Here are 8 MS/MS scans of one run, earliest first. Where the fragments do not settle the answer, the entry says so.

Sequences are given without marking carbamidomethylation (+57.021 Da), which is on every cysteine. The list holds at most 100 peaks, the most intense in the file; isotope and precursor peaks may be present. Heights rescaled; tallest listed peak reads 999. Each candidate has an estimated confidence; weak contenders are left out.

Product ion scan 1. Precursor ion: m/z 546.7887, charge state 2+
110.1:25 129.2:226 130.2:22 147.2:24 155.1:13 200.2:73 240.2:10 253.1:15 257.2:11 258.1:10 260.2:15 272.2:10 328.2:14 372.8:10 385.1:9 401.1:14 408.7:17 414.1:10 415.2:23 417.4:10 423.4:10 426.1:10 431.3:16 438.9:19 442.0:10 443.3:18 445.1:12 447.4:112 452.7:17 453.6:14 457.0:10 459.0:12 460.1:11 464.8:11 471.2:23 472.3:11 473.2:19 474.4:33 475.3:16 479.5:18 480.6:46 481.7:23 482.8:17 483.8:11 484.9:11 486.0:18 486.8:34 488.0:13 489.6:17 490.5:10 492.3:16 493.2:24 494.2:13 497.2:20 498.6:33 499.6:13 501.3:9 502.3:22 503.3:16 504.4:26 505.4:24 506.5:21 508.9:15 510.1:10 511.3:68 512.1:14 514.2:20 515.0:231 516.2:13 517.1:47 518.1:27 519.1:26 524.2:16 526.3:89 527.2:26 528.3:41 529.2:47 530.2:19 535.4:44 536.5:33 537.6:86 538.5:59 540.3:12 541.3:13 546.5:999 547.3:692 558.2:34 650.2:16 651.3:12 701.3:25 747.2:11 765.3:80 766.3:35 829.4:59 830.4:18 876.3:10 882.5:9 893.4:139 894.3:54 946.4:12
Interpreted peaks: y1 147.2; y2 260.2; y4 535.4; y5 650.2; y6 765.3; y7 893.4; y7^2 447.4; y8^2 511.3; b2 200.2; b3 328.2; b4 443.3; b5 558.2; b8 946.4; y7-NH3 876.3; b5-NH3 541.3; a4 415.2; precursor-H2O^2 537.6; y6 isotope 766.3; y7 isotope 894.3
Best hit: AKKDDQM[Oxidation]LK
Posterior probability: 99%
Modifications: oxidation on M7
Molecular formula: C45H81N13O16S
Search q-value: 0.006
Precursor neutral mass: 1091.563 Da
Residues the ladder does not order: Q6-M7

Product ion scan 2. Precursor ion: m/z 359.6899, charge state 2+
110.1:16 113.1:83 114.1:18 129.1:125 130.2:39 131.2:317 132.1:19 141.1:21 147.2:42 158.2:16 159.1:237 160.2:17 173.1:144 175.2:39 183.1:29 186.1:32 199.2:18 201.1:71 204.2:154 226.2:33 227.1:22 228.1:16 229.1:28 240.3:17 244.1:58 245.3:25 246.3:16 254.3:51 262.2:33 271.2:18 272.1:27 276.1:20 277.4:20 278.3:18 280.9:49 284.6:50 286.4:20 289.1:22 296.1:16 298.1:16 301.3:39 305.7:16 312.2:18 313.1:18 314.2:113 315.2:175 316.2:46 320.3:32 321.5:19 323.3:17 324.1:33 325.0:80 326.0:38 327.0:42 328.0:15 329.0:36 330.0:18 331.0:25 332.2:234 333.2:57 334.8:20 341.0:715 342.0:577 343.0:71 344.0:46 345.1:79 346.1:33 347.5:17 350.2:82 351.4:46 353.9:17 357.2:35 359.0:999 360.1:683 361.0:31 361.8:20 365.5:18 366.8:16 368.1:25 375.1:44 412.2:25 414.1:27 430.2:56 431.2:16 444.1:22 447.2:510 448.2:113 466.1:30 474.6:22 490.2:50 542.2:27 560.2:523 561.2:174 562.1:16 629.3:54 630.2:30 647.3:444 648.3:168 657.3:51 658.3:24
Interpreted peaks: y1 147.2; y2 204.2; y3 332.2; y4 447.2; y5 560.2; y6 647.3; b2 159.1; b3 272.1; y1-H2O 129.1; y2-H2O 186.1; y3-H2O 314.2; y5-H2O 542.2; y6-H2O 629.3; b2-H2O 141.1; a2 131.2; a3 244.1; y3-NH3 or y6-H2O^2 315.2; y4 isotope 448.2; y5 isotope 561.2; y6 isotope 648.3
Best hit: ASLDQGK
Posterior probability: 95%
Modifications: none
Molecular formula: C29H51N9O12
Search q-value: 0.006
Precursor neutral mass: 717.365 Da
Residues the ladder does not order: none

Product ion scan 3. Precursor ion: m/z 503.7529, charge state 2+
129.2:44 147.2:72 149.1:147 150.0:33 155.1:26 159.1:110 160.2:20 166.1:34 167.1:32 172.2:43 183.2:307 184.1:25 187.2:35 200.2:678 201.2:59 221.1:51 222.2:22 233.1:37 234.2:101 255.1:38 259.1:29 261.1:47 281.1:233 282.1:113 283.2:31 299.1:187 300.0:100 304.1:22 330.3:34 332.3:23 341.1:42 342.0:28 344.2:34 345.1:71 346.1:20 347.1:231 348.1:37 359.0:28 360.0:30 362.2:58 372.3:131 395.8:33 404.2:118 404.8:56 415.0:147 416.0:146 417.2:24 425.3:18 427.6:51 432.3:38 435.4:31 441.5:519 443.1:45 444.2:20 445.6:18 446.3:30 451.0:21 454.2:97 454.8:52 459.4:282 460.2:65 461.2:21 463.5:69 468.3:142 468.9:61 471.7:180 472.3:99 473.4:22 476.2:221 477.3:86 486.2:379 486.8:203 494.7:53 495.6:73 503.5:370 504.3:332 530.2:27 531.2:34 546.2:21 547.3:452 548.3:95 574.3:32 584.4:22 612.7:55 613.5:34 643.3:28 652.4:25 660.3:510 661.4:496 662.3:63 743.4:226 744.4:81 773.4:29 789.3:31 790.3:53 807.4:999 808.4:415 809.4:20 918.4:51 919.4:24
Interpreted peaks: y1 147.2; y2 234.2; y3 362.2; y4 476.2; y5 547.3; y6 660.3; y7 807.4; y7^2 404.2; y8^2 468.3; b2 200.2; b3 347.1; b5 531.2; b7 773.4; y3-H2O 344.2; y5-NH3 530.2; y6-NH3 643.3; y7-NH3 790.3; y8-NH3 918.4; b2-NH3 183.2; a2 172.2; y4 isotope 477.3; y5 isotope 548.3; y7 isotope 808.4; y8-NH3 isotope 919.4
Best hit: AQM[Oxidation]LANQSK
Posterior probability: 99%
Modifications: oxidation on M3
Molecular formula: C40H71N13O15S
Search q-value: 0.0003
Precursor neutral mass: 1005.491 Da
Residues the ladder does not order: none

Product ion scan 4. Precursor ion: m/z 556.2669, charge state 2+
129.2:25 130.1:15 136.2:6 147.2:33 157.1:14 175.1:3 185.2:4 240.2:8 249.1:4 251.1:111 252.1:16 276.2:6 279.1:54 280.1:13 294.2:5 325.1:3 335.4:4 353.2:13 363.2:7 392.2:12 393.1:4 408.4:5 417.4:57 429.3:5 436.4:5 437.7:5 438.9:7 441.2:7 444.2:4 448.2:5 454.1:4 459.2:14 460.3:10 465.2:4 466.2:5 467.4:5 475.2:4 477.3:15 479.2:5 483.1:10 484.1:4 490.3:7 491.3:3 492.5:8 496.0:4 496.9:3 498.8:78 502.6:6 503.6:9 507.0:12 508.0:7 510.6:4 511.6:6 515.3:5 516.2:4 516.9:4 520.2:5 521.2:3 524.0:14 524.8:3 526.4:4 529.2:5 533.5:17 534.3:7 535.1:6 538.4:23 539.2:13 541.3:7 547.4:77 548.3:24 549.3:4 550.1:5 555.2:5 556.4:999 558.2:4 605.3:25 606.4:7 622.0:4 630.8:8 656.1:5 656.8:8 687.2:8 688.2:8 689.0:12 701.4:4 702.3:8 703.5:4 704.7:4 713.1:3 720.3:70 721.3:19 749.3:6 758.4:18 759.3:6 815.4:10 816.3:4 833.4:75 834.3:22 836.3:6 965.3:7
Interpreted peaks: y1 147.2; y2 276.2; y3 363.2; y4 477.3; y5 605.3; y6 720.3; y7 833.4; y7^2 417.4; y8^2 498.8; b2 279.1; b3 392.2; b6 749.3; b7 836.3; b8 965.3; y1-H2O 129.2; y4-H2O 459.2; y6-H2O 702.3; y7-H2O 815.4; a2 251.1; a4 479.2; precursor-H2O^2 547.4; Imm-Y 136.2; b3 isotope 393.1; y5 isotope 606.4; y6-H2O isotope 703.5; y6 isotope 721.3; y7-H2O isotope 816.3; y7 isotope 834.3
Best hit: DYLDKNSEK
Posterior probability: 99%
Modifications: none
Molecular formula: C47H74N12O19
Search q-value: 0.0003
Precursor neutral mass: 1110.519 Da
Residues the ladder does not order: none

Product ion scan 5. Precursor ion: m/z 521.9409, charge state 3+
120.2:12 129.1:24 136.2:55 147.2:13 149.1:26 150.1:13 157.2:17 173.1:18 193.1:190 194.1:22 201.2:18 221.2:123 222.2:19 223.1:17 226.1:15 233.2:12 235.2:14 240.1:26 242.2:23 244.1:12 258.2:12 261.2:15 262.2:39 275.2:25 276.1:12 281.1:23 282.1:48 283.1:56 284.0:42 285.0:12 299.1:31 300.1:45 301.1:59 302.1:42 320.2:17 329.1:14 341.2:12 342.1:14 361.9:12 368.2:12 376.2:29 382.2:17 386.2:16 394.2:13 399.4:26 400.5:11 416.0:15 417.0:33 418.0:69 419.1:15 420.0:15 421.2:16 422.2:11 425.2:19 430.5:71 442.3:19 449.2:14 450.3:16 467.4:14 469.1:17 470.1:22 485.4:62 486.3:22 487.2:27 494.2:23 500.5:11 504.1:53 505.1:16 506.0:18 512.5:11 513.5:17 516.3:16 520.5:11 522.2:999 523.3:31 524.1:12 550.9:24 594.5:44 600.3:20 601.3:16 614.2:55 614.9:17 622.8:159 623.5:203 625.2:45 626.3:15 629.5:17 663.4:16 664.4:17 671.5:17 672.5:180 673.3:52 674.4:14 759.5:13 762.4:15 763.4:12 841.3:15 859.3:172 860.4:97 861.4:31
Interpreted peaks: y3 469.1; y5 625.2; y6 762.4; y7 859.3; y7^2 430.5; y8^2 494.2; y9^2 550.9; y10^2 594.5; y11^2 622.8; y12^2 672.5; b2 221.2; b3 320.2; b9^2 470.1; a2 193.1; Imm-Y 136.2; y5 isotope 626.3; y7 isotope 860.4
Best hit: GYVGSIQPHGVFFR
Posterior probability: 95%
Modifications: none
Molecular formula: C74H106N20O18
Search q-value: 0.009
Precursor neutral mass: 1562.801 Da
Residues the ladder does not order: G1-Y2, G10-V11, F12-R14

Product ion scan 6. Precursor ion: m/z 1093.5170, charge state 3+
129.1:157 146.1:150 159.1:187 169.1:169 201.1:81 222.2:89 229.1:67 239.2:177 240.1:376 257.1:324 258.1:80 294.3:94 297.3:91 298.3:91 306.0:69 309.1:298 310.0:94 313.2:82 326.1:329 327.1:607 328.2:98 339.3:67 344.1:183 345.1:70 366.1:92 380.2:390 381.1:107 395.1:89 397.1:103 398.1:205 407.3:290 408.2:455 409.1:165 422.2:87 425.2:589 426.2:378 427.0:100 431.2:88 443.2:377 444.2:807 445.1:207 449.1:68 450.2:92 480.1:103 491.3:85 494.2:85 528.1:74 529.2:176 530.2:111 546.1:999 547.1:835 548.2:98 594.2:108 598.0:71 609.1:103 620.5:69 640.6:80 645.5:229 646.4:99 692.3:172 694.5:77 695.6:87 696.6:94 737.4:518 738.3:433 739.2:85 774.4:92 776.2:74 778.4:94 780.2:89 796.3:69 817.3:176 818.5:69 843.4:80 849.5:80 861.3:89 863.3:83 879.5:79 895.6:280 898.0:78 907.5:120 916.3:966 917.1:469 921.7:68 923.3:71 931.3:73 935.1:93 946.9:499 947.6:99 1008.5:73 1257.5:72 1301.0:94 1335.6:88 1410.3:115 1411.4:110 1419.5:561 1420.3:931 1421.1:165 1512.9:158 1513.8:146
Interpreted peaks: y4 444.2; y7 737.4; y9 947.6; y12^2 645.5; y17^2 916.3; b2 240.1; b3 327.1; b6 594.2; y1-H2O 129.1; b3-H2O 309.1; b4-H2O 408.2; a4 398.1; y4 isotope 445.1
Best hit: [Gln->pyro-Glu]-QQSVPAASSYDSPM[Oxidation]PPSMEDRAPLPPVPAEK
Posterior probability: 80%
Next best: [Gln->pyro-Glu]-QQSVPAASSYDSPMPPSM[Oxidation]EDRAPLPPVPAEK 5%
Same sequence; the site is what is uncertain.
Precursor neutral mass: 3277.529 Da

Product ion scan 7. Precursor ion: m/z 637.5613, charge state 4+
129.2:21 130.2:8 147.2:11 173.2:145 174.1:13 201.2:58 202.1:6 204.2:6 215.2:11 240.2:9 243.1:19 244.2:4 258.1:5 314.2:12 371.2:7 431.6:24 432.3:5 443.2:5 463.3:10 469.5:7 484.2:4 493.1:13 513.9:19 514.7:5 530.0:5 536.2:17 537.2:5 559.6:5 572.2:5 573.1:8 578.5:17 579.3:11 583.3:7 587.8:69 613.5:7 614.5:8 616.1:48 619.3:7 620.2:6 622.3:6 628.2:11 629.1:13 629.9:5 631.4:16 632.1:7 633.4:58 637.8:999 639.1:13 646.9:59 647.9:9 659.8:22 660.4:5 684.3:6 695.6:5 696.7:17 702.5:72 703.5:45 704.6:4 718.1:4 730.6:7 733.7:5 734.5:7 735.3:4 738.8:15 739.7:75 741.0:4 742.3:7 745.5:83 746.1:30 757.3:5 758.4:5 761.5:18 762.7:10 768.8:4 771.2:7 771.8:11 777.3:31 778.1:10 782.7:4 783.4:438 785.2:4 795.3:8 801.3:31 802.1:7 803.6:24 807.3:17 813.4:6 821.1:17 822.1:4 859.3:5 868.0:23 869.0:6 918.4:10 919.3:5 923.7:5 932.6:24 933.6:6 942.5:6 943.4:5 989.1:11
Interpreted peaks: y1 147.2; y4 463.3; y8^2 513.9; y10^2 646.9; y12^2 738.8; y13^2 803.6; y14^2 868.0; y15^2 932.6; y16^2 989.1; y17^3 702.5; y18^3 745.5; y19^3 783.4; b2 201.2; b3 314.2; b13^2 761.5; y1-H2O 129.2; y15-H2O^3 616.1; a2 173.2; precursor-H2O^4 633.4
Best hit: SLLEKLEEEALHEYREDSNDK
Posterior probability: 99%
Modifications: none
Molecular formula: C108H171N29O42
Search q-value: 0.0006
Precursor neutral mass: 2546.216 Da
Residues the ladder does not order: S1-L2, A10-L11, H12-E13, Y14-D17, S18-D20

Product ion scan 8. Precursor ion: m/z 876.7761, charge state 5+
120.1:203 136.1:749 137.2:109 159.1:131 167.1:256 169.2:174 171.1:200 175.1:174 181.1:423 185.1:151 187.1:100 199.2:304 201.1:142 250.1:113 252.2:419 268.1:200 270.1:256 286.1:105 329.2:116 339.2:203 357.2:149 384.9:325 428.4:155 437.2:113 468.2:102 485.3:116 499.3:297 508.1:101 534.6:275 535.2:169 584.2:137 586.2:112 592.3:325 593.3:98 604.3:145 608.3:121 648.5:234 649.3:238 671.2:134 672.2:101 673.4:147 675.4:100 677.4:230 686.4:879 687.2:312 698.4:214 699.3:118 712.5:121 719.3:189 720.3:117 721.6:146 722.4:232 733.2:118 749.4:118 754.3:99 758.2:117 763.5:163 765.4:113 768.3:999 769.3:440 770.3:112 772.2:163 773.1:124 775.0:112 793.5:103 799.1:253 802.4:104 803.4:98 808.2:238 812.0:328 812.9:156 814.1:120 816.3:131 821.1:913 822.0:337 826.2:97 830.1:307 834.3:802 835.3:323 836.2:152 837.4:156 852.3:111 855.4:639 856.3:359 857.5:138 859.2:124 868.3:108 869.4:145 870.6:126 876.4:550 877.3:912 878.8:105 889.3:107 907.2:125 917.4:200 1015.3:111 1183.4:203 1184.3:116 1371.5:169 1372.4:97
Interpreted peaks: y1 175.1; y3 437.2; y4 584.2; y5 671.2; y6 768.3; y6^2 384.9; y7 855.4; y8 1015.3; y12 1371.5; y12^2 686.4; y15^2 821.1; b2 199.2; b3 286.1; b6 604.3; b7 719.3; b8 834.3; b11 1183.4; y7-H2O 837.4; b2-H2O 181.1; b3-H2O 268.1; b6-H2O 586.2; b8-H2O 816.3; a2 171.1; Imm-F 120.1; Imm-Y 136.1; y6 isotope 769.3; b8 isotope 835.3; y7 isotope 856.3; b11 isotope 1184.3; y12 isotope 1372.4
Best hit: TPSCSADDYADLVFDCADSQHSTPVPTAPTSACSPSFFDR
Posterior probability: 90%
Modifications: only the fixed ones
Molecular formula: C185H271N49O69S3
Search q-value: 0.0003
Precursor neutral mass: 4378.844 Da
Residues the ladder does not order: T1-P2, C4-A6, Y9-D11, L12-V25, P26-A28, P29-A32, F38-D39

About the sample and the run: The proteins underwent trypsin digestion. The experiment used HCD for fragmentation. Low-resolution MS/MS; allow 0.5 m/z on fragment masses.